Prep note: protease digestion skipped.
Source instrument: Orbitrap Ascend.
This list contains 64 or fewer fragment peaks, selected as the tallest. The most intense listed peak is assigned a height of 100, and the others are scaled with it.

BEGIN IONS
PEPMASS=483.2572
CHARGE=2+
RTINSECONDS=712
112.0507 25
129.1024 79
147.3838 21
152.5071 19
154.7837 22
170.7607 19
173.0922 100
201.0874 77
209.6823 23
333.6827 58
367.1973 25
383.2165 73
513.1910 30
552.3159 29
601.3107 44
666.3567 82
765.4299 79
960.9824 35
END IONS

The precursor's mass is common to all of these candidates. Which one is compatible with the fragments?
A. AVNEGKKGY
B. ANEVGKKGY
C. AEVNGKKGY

Choose C, AEVNGKKGY.

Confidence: 99%
Fragment annotation:
* 173.0922 = a2
* 201.0874 = b2
* 333.6827 = y6++
* 367.1973 = y3
* 383.2165 = y7++
* 552.3159 = y5
* 666.3567 = y6
* 765.4299 = y7